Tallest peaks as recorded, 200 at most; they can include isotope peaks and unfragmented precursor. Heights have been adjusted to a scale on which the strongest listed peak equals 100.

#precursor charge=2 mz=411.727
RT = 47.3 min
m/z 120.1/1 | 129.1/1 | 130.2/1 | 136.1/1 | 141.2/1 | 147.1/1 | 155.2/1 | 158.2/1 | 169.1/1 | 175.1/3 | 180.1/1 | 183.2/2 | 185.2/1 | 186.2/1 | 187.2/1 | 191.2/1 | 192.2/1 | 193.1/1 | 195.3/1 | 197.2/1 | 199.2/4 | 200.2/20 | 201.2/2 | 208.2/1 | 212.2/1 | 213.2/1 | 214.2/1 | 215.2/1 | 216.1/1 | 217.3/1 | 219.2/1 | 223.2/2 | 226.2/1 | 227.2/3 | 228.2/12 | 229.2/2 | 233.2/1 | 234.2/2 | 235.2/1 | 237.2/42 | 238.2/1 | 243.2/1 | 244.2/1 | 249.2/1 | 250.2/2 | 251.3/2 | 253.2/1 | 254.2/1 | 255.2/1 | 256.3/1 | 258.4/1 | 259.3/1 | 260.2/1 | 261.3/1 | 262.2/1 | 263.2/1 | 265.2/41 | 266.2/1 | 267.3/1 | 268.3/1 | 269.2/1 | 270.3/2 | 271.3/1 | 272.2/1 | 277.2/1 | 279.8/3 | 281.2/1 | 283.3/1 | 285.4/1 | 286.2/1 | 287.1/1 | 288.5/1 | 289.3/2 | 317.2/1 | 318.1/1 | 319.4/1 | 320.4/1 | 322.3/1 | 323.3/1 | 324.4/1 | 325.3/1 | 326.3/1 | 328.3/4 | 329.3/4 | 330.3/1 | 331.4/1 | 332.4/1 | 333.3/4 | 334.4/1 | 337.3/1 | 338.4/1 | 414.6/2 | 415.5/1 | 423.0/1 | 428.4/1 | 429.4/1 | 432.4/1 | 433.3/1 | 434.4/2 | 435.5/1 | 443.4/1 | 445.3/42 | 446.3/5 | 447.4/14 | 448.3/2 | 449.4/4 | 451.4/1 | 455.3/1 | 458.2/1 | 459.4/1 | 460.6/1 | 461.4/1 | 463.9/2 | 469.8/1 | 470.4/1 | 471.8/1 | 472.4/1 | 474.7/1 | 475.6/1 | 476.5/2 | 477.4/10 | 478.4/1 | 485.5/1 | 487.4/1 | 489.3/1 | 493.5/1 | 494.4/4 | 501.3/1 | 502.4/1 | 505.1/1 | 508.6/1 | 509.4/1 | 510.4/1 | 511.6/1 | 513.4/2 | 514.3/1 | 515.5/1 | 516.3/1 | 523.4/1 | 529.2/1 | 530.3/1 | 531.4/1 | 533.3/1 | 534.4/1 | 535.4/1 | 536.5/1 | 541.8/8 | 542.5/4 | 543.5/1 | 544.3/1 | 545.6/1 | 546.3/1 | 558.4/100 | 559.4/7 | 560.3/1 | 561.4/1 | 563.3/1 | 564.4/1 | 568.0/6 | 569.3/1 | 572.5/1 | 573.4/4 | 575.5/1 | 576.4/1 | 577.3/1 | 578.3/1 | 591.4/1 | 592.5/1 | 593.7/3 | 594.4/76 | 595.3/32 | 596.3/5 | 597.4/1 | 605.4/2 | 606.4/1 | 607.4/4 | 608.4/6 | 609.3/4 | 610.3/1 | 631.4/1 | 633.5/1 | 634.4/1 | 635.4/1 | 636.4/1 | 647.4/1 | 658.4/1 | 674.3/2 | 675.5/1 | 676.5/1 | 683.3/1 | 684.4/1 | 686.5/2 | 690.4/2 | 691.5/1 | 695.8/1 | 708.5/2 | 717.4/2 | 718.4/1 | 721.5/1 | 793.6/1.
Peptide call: TYLVGNR - 80% or anything else - 20%
Measured neutral mass: 821.439 Da
Fragment annotation: 175.1: y(1); 445.3: y(4); 223.2: y(4)^2; 558.4: y(5); 279.8: y(5)^2; 265.2: b(2); 477.4: b(4); 328.3: y(3)-18; 329.3: y(3)-17; 237.2: a(2); 449.4: a(4); 446.3: y(4) iso1; 478.4: b(4) iso1; 559.4: y(5) iso1

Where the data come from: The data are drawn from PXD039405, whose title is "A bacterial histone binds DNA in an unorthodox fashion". Sample conditions: organism: Bdellovibrio bacteriovorus; material: cells; extract: sucrose gradient top fraction (soluble cytosolic proteins); method: LTQ Orbitrap Velos, CID, 120 min stepped gradient. Cleaved with trypsin. Tandem mass spectra were obtained by CID. Fragments were measured at unit resolution, so match them within 0.5 m/z.